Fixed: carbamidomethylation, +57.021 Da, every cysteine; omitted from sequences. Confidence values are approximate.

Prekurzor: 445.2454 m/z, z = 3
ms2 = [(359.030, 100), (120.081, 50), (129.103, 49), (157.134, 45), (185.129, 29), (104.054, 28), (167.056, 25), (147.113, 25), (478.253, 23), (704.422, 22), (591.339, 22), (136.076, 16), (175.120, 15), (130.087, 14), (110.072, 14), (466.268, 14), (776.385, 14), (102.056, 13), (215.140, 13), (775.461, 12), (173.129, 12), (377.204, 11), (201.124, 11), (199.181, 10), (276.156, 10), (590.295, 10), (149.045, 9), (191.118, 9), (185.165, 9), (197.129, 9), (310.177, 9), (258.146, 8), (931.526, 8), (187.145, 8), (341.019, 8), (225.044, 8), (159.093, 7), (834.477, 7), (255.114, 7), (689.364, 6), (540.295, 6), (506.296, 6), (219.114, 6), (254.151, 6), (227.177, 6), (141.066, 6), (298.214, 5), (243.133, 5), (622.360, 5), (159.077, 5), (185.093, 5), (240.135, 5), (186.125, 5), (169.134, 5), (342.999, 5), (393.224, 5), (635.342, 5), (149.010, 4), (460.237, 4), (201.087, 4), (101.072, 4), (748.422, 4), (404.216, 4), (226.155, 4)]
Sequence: MGTIPPKGIEYK
Est. probability: 90%
Runners-up: none
Elemental formula: C61H100N14O17S; Error: +2.4 ppm; Cleavages seen: 4 of 11; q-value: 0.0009; Order not fixed by the main ion series: M1-I4, P6-E10
Ions assigned:
102.06  Imm-E
104.05  Imm-M
129.10  y1-H2O
130.09  y1-NH3
136.08  Imm-Y
147.11  y1
310.18  y2
466.27  y8^2
834.48  y7
931.53  y8
Likely co-fragmented peptide: LAILTTEK/2 at m/z 444.78, with b2 185.13, y2 276.16, b3 298.21, y3 377.20, y4 478.25, y5 591.34, y6 704.42, y7 775.46

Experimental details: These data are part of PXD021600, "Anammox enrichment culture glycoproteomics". The study covers Candidatus Kuenenia stuttgartensis and Candidatus Brocadia sapporoensis. Sample conditions: material: enrichment culture biomass. The peptides come from proteins digested with trypsin. Instrument: Q Exactive, HCD.